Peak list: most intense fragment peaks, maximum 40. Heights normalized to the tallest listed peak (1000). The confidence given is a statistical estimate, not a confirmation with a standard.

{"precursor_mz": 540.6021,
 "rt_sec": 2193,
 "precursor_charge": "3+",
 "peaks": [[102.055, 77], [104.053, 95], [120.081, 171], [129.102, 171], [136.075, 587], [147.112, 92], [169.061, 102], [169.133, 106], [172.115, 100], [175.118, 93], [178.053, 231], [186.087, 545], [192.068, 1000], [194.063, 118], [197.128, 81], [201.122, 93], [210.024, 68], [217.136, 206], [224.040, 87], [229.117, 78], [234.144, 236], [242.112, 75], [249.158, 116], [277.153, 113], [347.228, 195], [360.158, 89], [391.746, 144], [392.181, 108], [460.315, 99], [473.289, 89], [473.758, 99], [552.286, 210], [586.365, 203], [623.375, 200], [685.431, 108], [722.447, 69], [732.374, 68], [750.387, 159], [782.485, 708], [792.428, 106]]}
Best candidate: MIDLYYAPTPNGHK, 90%
Theoretical neutral mass: 1618.7814 Da
Explained intensity: 24%
Neutral mass: 1618.784 Da
Fragment annotation:
mz,ion
104.053,imm M
129.102,y1-18
136.075,imm Y
147.112,y1
217.136,a2
360.158,b3
392.181,internal DLY
552.286,y5
732.374,y7-18
750.387,y7

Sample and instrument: Proteins were subjected to digestion with trypsin. The data come from Q Exactive HF.